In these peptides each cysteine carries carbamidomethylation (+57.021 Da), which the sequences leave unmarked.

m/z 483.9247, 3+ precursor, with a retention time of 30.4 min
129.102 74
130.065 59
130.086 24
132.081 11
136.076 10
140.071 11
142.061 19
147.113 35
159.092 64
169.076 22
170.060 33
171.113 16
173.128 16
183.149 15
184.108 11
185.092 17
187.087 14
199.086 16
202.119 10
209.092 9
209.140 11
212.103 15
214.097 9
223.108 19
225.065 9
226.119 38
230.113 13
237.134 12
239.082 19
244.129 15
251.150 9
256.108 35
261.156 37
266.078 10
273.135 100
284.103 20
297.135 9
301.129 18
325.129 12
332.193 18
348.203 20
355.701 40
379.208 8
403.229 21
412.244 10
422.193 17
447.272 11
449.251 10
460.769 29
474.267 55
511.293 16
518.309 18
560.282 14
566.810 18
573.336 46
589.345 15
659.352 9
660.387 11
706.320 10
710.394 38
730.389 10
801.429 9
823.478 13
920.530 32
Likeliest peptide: NWQTPLHVAAANK (prob. 99%)
PTMs: none | Mass error: -0.1 ppm | Explained intensity: 64% | Bonds covered: 11 of 12 | Source protein: Serine/threonine-protein phosphatase 6 regulatory ankyrin repeat subunit B (ANKRD44, Q8N8A2) | Location: 106-118 | Taxon: Homo sapiens | Measured neutral mass: 1448.752 Da | Residues whose order the peaks leave open: N1-W2
Interpreted peaks:
129.102  y1-H2O
130.086  y1-NH3
147.113  y1
159.092  Imm-W
171.113  internal VA
202.119  y4++
209.140  internal HV-CO
212.103  internal QT-H2O
230.113  internal QT
237.134  internal HV
244.129  y2-NH3
251.150  internal LH
261.156  y2
273.135  a2
284.103  b2-NH3
301.129  b2
332.193  y3
348.203  internal PLH
355.701  y7++
379.208  internal HVAA
403.229  y4
412.244  y8++
447.272  internal PLHV
449.251  internal TPLH
460.769  y9++
474.267  y5
511.293  y10++
518.309  internal PLHVA
566.810  y11-NH3++
573.336  y6
589.345  internal PLHVAA
659.352  y12-H2O++
710.394  y7
823.478  y8
920.530  y9

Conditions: This one is from Homo sapiens. Sample conditions: clinical group: histologically normal; time: adult; material: monocytes; extract: basic reversed-phase peptide fractionation; method: basic reversed-phase fractionation, LTQ Orbitrap Elite; fraction: 24. Digestion enzyme: trypsin. Fragmentation by HCD.